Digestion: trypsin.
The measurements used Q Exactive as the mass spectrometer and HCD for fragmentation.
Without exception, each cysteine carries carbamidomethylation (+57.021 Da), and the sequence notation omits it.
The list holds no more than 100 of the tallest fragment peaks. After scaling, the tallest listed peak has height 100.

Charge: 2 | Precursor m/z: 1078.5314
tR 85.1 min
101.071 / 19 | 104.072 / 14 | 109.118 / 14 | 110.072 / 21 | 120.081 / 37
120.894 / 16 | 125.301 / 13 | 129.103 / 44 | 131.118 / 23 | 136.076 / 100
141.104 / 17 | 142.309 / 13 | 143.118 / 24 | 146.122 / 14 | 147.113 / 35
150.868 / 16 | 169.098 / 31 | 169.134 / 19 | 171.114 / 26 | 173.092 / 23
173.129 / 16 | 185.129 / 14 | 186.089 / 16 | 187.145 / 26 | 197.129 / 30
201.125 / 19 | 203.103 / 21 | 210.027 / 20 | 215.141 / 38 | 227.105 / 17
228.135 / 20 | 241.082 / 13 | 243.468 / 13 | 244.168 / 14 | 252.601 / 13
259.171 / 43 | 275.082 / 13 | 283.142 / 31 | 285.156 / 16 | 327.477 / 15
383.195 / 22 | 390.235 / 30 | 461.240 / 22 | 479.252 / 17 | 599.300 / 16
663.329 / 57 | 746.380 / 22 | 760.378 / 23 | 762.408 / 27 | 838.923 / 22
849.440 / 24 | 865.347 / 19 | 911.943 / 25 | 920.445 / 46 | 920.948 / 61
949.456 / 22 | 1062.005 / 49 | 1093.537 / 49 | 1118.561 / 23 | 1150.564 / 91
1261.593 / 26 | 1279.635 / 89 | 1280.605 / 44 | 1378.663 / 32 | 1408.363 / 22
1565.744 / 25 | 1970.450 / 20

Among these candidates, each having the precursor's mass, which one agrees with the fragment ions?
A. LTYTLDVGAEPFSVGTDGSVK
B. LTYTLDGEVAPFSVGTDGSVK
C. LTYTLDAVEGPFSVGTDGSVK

Answer: C
The b and y ion matches total 8 for A, 8 for B and 11 for C.

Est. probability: 90%
Interpreted peaks: 120.08 F immonium | 129.10 y1-H2O | 136.08 Y immonium | 143.12 int(AV-CO) | 147.11 y1 | 171.11 int(AV) | 187.15 a2 | 197.13 b2-H2O | 215.14 b2 | 383.20 int(VEGP) | 390.24 y4 | 461.24 b4-H2O | 479.25 b4 | 663.33 y7 | 760.38 b7-H2O | 762.41 y8 | 849.44 y9 | 1093.54 y11 | 1150.56 y12 | 1261.59 y13-H2O | 1279.64 y13 | 1378.66 y14